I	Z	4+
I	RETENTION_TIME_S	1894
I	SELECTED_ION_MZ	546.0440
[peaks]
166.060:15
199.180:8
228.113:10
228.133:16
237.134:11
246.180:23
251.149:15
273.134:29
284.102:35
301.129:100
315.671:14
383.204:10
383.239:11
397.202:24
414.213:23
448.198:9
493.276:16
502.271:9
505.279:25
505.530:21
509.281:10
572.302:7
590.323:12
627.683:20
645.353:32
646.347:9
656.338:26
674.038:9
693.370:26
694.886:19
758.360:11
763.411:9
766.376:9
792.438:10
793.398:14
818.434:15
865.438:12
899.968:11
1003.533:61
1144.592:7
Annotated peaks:
  246.180 y2 +VK
  383.239 y3 +H
  693.370 y5 +FY
  792.438 y6 +V
  1003.533 y8 +PN
  502.271 y8++
  645.353 y11++ +GTK
  694.886 y12++ +V
  763.411 y13++ +H
  509.281 y13+++
  627.683 y16+++ +LLE
  505.279 y17++++ +H
  301.129 b2 +YH
  414.213 b3 +L
  656.338 b5 +LE
  793.398 b6 +H
  397.202 b6++
  818.434 b14++
  899.968 b15++ +Y
  273.134 a2
  237.134 HV internal
  251.149 HL internal
  448.198 FYH internal
  493.276 HLLE internal
  758.360 PNVFYH internal
  505.530 y17++++ isotope
Peptide call: YHLLEHVGTKPNVFYHVK
Estimated confidence: almost certain, 99%
Modifications: none | Formula: C104H153N27O25 | Monoisotopic mass: 2180.1531 Da | Precursor error: -2.8 ppm | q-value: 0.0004 | Source protein: 4Fe-4S ferredoxin, iron-sulfur binding domain protein (Fjoh_1635, A5FJF2) | Protein positions: 998-1015 | Residues whose order the peaks leave open: L4-E5, G8-K10, P11-N12, V17-K18

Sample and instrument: Sample species: Flavobacterium johnsoniae UW101. Sample details: strain: UW101; extract: SDS-PAGE gel bands, trypsin digest. enzyme=trypsin. Instrument: Orbitrap Fusion Lumos.